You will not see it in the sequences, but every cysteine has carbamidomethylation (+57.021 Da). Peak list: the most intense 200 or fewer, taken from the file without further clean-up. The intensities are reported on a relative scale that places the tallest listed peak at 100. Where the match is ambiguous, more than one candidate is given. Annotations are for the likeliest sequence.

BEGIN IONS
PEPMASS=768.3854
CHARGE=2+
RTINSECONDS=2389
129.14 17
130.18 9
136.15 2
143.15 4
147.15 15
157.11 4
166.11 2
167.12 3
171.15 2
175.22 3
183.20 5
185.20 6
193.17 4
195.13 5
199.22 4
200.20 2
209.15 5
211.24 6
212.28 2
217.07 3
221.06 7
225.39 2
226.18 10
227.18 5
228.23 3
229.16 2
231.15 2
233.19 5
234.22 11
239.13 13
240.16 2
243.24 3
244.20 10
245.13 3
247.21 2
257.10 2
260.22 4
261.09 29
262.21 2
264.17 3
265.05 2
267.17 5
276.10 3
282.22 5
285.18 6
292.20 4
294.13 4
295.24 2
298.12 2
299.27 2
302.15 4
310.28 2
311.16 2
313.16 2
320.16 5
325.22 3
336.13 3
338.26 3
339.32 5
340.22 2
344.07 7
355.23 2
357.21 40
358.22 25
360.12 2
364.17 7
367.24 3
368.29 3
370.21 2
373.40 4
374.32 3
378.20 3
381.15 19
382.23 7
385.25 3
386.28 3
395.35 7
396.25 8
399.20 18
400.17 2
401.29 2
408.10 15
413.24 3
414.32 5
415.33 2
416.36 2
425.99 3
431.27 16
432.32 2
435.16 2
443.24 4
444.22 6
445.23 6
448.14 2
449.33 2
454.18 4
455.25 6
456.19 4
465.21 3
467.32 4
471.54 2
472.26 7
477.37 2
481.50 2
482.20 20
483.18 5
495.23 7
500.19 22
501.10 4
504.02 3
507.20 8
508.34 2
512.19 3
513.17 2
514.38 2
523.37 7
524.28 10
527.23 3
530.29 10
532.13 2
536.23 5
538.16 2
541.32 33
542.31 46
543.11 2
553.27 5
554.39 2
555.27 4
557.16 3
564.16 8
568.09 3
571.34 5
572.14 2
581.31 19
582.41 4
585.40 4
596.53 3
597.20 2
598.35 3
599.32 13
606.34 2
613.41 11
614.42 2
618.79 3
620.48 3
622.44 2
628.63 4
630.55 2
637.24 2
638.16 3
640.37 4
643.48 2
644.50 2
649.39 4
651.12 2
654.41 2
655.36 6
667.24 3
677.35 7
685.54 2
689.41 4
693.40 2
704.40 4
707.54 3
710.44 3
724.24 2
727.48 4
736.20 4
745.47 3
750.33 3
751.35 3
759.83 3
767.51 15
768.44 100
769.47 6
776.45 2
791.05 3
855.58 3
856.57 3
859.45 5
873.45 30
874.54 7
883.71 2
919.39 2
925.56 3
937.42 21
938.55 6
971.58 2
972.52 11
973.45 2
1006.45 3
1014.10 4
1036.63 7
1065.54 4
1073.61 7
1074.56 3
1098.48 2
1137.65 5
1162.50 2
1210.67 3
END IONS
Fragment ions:
  147.15 y1 +K
  261.09 y2 +N
  431.27 y4 +GI
  530.29 y5 +V
  677.35 y6 +M(+15.99)
  339.32 y6(2+)
  937.42 y8 +PY
  1036.63 y9 +V
  1137.65 y10 +T
  399.20 b3 +NFH
  500.19 b4 +T
  599.32 b5 +V
  859.45 b7 +PY
  1006.45 b8 +M(+15.99)
  1162.50 b10 +VG
  129.14 y1-H2O
  357.21 y3-NH3
  413.24 y4-H2O
  381.15 b3-H2O
  482.20 b4-H2O
  581.31 b5-H2O
  472.26 a4
  571.34 a5
  244.20 y2-NH3 or b2-H2O
  136.15 immonium Y
  400.17 b3 iso1
  432.32 y4 iso1
  501.10 b4 iso1
  938.55 y8 iso1
Ranking: {"NFHTVPYM(+15.99)VGINK": "99%"}
Calculated monoisotopic mass: 1534.7602 Da; Precursor error: -2.6 ppm; Explained intensity: 27%; Species: Homo sapiens; Neutral mass: 1534.756 Da

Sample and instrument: The sample analysed here came from Homo sapiens. The protein sample was treated with trypsin for digestion. Run on Q Exactive HF, fragmented with HCD. Fragment m/z values are accurate only to about 0.5.